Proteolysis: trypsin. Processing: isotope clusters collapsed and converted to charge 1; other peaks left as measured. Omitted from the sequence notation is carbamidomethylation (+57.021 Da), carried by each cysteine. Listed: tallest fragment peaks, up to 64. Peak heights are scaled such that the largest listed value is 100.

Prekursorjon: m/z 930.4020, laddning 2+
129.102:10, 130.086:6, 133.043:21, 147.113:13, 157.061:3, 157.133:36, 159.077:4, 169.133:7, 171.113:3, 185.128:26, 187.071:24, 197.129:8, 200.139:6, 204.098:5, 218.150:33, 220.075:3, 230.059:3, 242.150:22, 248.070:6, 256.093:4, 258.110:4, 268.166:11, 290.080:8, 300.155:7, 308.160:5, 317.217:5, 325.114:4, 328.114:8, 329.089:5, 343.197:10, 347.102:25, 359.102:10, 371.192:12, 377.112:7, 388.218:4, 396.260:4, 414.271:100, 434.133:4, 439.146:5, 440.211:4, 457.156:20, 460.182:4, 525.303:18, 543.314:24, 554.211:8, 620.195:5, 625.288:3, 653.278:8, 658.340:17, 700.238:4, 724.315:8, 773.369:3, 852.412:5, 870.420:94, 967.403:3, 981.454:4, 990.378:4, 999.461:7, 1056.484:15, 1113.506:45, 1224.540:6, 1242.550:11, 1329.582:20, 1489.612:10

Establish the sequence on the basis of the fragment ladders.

For the precursor at m/z 930.4020 in charge state 2+, the neutral mass is 1858.789 Da.

The y ions, taken from the C-terminus, build up from water plus a proton (19.018):
y1 147.113: +128.095 = K
y2 218.150: +71.037 = A
y3 317.217: +99.067 = V
y4 414.271: +97.054 = P
y5 543.314: +129.043 = E
y6 658.340: +115.026 = D
y7 773.369: +115.029 = D
y8 870.420: +97.051 = P
y9 999.461: +129.041 = E
y10 1056.484: +57.023 = G
y11 1113.506: +57.022 = G
y12 1242.550: +129.044 = E
y13 1329.582: +87.032 = S
y14 1489.612: +160.030 = C(+57.02)
Last y ion to whole peptide (MH+): 370.18 = an unread stretch

b series, read from the N-terminus, beginning at a proton (1.007):
b2 185.128: +184.121 = maybe A + L/I; order not shown
b3 242.150: +57.022 = G
b4 371.192: +129.042 = E
b? 990.378: +619.186 = an unread stretch

Result: [gap 184.121]GECSEGGEPDDEPVAK, incomplete where a mass is shown.

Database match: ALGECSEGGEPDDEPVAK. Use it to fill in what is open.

The gap of 184.121 is AL, calculated 184.121.
Total: 1858.789 Da calculated, 1858.789 Da from the precursor.

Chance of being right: 99%
Ions assigned:
mz,ion
129.102,y1-H2O
130.086,y1-NH3
133.043,imm(C(cam))
147.113,y1
157.133,a2
159.077,internal GE-CO
169.133,internal PV-CO
171.113,internal LG
185.128,b2
187.071,internal GE
197.129,internal PV
200.139,y2-H2O
218.150,y2
220.075,internal CS-CO
230.059,internal CS-H2O
242.150,b3
248.070,internal CS
268.166,internal PVA
290.080,internal EC
300.155,internal LGE
317.217,y3
328.114,internal PDD
329.089,internal GEC-H2O
343.197,a4
347.102,internal GEC
359.102,internal ECS-H2O
371.192,b4
377.112,internal ECS
396.260,y4-H2O
414.271,y4
434.133,internal GECS
457.156,internal EPDD
460.182,internal LGEC
525.303,y5-H2O
543.314,y5
554.211,internal PDDEP
653.278,internal PDDEPV
658.340,y6
773.369,y7
852.412,y8-H2O
870.420,y8
981.454,y9-H2O
990.378,b10
999.461,y9
1056.484,y10
1113.506,y11
1224.540,y12-H2O
1242.550,y12
1329.582,y13
1489.612,y14